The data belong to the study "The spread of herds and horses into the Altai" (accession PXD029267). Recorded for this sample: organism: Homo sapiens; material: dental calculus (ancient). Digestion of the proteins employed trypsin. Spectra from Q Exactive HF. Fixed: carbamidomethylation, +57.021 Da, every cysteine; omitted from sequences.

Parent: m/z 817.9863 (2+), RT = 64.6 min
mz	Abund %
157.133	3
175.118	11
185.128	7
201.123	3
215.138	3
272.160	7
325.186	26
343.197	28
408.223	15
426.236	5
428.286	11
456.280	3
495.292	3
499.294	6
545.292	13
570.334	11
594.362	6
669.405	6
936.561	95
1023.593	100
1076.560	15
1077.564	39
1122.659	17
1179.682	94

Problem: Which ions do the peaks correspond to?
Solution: internal LA-CO at 157.133; y1 at 175.118; internal LA at 185.128; b2 at 215.138; b4-H2O at 325.186; b4 at 343.197; a5 at 428.286; b5 at 456.280; b6-H2O at 495.292; y5 at 499.294; y6 at 570.334; b7-H2O at 594.362; y7 at 669.405; y10 at 936.561; y11 at 1023.593; y12 at 1122.659; y13 at 1179.682

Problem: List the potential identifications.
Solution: TLAGIGVSPGLVAGPVAR
Est. probability: 98%

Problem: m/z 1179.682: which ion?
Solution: The ion at m/z 1179.682 is y13, corresponding to the last 13 residues (GVSPGLVAGPVAR), charge 1+.

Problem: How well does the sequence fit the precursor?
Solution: Compared with the calculated m/z (817.9830), the error amounts to +4.0 ppm.

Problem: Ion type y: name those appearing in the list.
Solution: y1, y5, y6, y7, y10, y11, y12 and y13.

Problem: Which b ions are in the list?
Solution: b2, b4 and b5.